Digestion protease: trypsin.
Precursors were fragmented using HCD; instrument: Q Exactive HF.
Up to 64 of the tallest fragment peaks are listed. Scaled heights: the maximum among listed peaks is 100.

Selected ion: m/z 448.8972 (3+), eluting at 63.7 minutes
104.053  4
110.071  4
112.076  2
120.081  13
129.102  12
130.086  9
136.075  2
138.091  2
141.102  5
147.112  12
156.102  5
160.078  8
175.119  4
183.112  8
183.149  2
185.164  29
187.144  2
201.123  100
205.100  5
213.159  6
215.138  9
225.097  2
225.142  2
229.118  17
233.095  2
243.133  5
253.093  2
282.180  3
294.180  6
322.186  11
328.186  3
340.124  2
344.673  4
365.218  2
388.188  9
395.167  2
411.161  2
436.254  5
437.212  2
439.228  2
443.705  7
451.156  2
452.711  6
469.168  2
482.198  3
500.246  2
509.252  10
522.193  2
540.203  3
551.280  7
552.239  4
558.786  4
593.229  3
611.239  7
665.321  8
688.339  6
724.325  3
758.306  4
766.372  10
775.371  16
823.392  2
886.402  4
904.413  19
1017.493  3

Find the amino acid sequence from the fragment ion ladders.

The precursor ion at m/z 448.8972 carries charge 3+, so its neutral mass is 1343.670 Da.

The y series is read from the C-terminus and starts from water plus a proton (19.018):
y1 147.112: +128.094 = K
y2 294.180: +147.068 = F
y3 365.218: +71.038 = A
y4 436.254: +71.036 = A
y5 551.280: +115.026 = D
y6 688.339: +137.059 = H
y7 775.371: +87.032 = S
y8 904.413: +129.042 = E
y9 1017.493: +113.080 = L/I
Delta mass, final y ion to intact peptide (MH+): 327.18 = a gap, not read here

b ladder as read from the N-terminus, with a proton (1.007) as the base:
b2 229.118: +228.111 = a gap that could be D + L/I, or E + V, or M + P
b3 328.186: +99.068 = V

What the steps support is <gap 228.111>VLESHDAAFK; they leave the rest open. Each L may be isoleucine.

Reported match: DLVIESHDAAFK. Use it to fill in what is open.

- DL: calculated 228.111, observed 228.111
Whole peptide: calculated 1343.672 Da, measured 1343.670.

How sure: secure
Peak assignments: 147.112 y1, 294.180 y2, 365.218 y3, 183.112 y3++, 436.254 y4, 551.280 y5, 688.339 y6, 344.673 y6++, 775.371 y7, 388.188 y7++, 904.413 y8, 452.711 y8++, 1017.493 y9, 509.252 y9++, 558.786 y10++, 229.118 b2, 328.186 b3, 129.102 y1-H2O, 130.086 y1-NH3, 886.402 y8-H2O, 443.705 y8-H2O++, 500.246 y9-H2O++, 201.123 a2, 185.164 int LV-CO, 213.159 int LV, 215.138 int IE-CO, 225.097 int SH, 243.133 int IE, 253.093 int HD, 340.124 int SHD, 395.167 int HDAA, 411.161 int SHDA, 469.168 int ESHD, 110.071 immonium H, 120.081 immonium F